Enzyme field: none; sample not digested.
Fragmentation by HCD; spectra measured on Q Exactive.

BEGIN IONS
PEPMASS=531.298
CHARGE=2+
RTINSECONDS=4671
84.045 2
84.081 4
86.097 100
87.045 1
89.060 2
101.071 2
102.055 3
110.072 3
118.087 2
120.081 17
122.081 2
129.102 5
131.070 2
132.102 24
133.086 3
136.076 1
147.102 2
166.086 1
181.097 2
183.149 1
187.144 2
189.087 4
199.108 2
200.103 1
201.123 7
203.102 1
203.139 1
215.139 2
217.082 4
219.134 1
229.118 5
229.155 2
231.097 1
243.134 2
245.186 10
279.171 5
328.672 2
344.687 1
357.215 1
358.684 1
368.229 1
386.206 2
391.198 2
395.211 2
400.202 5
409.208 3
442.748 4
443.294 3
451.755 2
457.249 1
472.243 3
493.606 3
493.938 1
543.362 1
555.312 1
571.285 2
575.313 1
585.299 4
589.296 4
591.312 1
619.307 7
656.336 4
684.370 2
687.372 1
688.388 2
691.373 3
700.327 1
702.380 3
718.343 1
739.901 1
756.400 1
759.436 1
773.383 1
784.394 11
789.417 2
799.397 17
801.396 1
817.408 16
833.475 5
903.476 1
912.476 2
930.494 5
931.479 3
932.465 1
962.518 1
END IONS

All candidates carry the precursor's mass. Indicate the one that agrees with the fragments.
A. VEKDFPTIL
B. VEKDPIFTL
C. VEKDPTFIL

A (VEKDFPTIL). b and y ions with a match: 12 for A, 7 for B and 10 for C.

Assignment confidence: 99%
Annotation: 132.102 = y1 | 245.186 = y2 | 833.475 = y7 | 962.518 = y8 | 229.118 = b2 | 357.215 = b3 | 472.243 = b4 | 619.307 = b5 | 358.684 = b6^2 | 817.408 = b7 | 409.208 = b7^2 | 930.494 = b8 | 687.372 = y6-H2O | 799.397 = b7-H2O | 400.202 = b7-H2O^2 | 912.476 = b8-H2O | 201.123 = a2 | 591.312 = a5 | 789.417 = a7 | 181.097 = int PT-H2O | 187.144 = int TI-CO | 199.108 = int PT | 215.139 = int TI | 391.198 = int KDF | 84.045 = immonium E-H2O | 84.081 = immonium K-NH3 | 86.097 = immonium L/I | 102.055 = immonium E | 120.081 = immonium F